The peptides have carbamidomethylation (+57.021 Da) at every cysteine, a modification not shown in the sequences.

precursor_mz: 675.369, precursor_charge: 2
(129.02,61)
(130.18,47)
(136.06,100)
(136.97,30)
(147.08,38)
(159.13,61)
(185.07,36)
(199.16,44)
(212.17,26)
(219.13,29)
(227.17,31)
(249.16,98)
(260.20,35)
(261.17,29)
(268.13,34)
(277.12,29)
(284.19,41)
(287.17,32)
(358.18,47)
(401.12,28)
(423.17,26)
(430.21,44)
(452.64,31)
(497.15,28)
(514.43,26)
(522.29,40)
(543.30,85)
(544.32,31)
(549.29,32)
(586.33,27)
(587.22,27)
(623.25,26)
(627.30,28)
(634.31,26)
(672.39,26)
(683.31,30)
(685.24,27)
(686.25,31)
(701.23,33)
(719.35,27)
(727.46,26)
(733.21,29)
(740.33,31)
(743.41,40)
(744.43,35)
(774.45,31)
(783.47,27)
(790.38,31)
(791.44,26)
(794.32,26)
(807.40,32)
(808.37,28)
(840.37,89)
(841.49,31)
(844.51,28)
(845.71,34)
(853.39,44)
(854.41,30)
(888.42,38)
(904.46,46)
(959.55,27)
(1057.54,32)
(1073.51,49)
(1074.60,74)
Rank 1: LYDSQAELGLLK
Reliability: secure, 99%
Modified residues: none
Calculated mass: 1348.7238 Da
Backbone bonds with an ion: 7 of 11
Protein: Phytanoyl-CoA dioxygenase (Tery_3969, Q10XN0)
Observed mass: 1348.723 Da
Order not fixed by the main ion series: L1-Y2, D3-Q5, G9-L10
Peak identities:
(129.02,61) (y1-H2O)
(130.18,47) (unknown)
(136.06,100) (imm(Y))
(136.97,30) (unknown)
(147.08,38) (y1)
(159.13,61) (unknown)
(185.07,36) (unknown)
(199.16,44) (unknown)
(212.17,26) (unknown)
(219.13,29) (unknown)
(227.17,31) (unknown)
(249.16,98) (a2)
(260.20,35) (y2)
(261.17,29) (unknown)
(268.13,34) (unknown)
(277.12,29) (b2)
(284.19,41) (unknown)
(287.17,32) (unknown)
(358.18,47) (unknown)
(401.12,28) (unknown)
(423.17,26) (unknown)
(430.21,44) (y4)
(452.64,31) (unknown)
(497.15,28) (unknown)
(514.43,26) (unknown)
(522.29,40) (unknown)
(543.30,85) (y5)
(544.32,31) (y5 M+1)
(549.29,32) (unknown)
(586.33,27) (unknown)
(587.22,27) (unknown)
(623.25,26) (unknown)
(627.30,28) (unknown)
(634.31,26) (unknown)
(672.39,26) (y6)
(683.31,30) (unknown)
(685.24,27) (unknown)
(686.25,31) (unknown)
(701.23,33) (unknown)
(719.35,27) (unknown)
(727.46,26) (unknown)
(733.21,29) (unknown)
(740.33,31) (unknown)
(743.41,40) (y7)
(744.43,35) (unknown)
(774.45,31) (unknown)
(783.47,27) (unknown)
(790.38,31) (unknown)
(791.44,26) (unknown)
(794.32,26) (unknown)
(807.40,32) (b7)
(808.37,28) (unknown)
(840.37,89) (unknown)
(841.49,31) (unknown)
(844.51,28) (unknown)
(845.71,34) (unknown)
(853.39,44) (unknown)
(854.41,30) (unknown)
(888.42,38) (unknown)
(904.46,46) (unknown)
(959.55,27) (unknown)
(1057.54,32) (unknown)
(1073.51,49) (y10)
(1074.60,74) (unknown)

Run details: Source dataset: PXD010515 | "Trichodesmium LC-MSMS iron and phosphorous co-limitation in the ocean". Species sampled: Trichodesmium erythraeum IMS101. Conditions of this sample: strain: IMS101. Cleaved with trypsin. Instrument = Orbitrap Fusion. The fragment scans are low resolution (about ±0.5 m/z).